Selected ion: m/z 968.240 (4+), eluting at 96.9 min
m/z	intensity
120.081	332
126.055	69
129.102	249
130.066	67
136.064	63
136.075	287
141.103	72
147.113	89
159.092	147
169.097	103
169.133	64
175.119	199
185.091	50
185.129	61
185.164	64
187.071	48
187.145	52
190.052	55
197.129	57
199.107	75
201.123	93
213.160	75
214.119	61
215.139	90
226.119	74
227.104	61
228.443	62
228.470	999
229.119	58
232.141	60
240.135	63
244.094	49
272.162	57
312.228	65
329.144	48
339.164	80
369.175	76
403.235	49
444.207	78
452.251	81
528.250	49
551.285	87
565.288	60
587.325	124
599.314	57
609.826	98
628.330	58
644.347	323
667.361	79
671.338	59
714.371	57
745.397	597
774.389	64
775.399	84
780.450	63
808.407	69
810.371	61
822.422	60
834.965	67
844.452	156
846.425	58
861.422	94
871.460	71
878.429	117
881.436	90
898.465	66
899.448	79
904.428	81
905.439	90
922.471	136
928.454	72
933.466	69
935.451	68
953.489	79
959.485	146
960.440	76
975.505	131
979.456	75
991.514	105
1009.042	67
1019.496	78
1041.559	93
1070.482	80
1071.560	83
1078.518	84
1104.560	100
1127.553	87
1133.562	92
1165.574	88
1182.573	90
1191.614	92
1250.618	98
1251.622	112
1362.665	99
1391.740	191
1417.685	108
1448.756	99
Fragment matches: 175.119 [y1 +R], 232.141 [y2 +G], 587.325 [y6], 644.347 [y7 +G], 745.397 [y8 +T], 844.452 [y9 +V], 975.505 [y10 +M], 1078.518 [y11 +C], 1191.614 [y12 +L], 1362.665 [y14 +GN], 1165.574 [y22++], 953.489 [y27+++], 214.119 [b2 +VN], 329.144 [b3 +D], 671.338 [b6 +TIQ], 899.448 [b8 +ID], 714.371 [b13++], 1009.042 [b18++], 881.436 [b8-H2O], 444.207 [internal NDTI], 120.081 [imm(F)]
Assignment: VNDTIQIDLETGKITDFIKFDTGNLCMVTGGANLGR 0.99
PTMs: none
Chemical formula: C167H273N45O56S2
Calculated monoisotopic mass: 3868.9339 Da
Bonds covered: 18 of 35
Source protein: Small ribosomal subunit protein eS4, X isoform (RPS4X, P62701)
Observed mass: 3868.931 Da

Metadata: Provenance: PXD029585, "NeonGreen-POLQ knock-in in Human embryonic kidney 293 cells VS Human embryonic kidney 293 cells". The sample was sourced from Homo sapiens. Proteins were cut into peptides with trypsin. Tandem mass spectra were obtained on Orbitrap Exploris 480 by means of HCD fragmentation.